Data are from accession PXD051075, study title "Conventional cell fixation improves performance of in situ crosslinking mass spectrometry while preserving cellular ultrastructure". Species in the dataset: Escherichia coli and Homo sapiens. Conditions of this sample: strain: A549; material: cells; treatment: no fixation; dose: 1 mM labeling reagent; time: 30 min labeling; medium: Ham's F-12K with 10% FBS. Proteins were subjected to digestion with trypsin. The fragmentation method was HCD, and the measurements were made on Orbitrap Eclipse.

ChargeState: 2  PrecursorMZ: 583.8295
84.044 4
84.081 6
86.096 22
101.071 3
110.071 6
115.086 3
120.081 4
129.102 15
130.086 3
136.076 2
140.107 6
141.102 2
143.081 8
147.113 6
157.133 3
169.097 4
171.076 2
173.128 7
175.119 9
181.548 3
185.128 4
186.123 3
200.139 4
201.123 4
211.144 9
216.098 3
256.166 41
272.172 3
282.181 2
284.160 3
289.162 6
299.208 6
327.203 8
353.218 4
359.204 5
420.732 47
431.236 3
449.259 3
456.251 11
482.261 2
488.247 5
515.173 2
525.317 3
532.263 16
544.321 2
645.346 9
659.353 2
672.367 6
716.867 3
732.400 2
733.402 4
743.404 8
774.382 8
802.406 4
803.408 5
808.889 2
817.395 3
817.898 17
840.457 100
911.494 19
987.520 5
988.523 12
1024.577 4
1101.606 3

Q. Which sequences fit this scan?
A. AALAPAK(prop)ESPR
Conf.: highly likely

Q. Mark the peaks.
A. 175.119 y1, 272.172 y2, 359.204 y3, 488.247 y4, 672.367 y5, 743.404 y6, 840.457 y7, 420.732 y7^2, 911.494 y8, 456.251 y8^2, 1024.577 y9, 143.081 b2, 256.166 b3, 327.203 b4, 115.086 a2, 299.208 a4, 141.102 int(AP-CO), 157.133 int(AL-CO), 169.097 int(AP), 185.128 int(AL), 282.181 int(LAP), 353.218 int(PAK(prop)), 482.261 int(PAK(prop)E), 84.044 imm. E-H2O, 86.096 imm. L/I

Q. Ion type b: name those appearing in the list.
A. b2, b3 and b4.

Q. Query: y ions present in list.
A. y1, y2, y3, y4, y5, y6, y7, y8 and y9.

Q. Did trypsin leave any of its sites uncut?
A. No.

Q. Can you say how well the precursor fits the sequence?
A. theoretical_mz=583.8300; error=-0.9 ppm.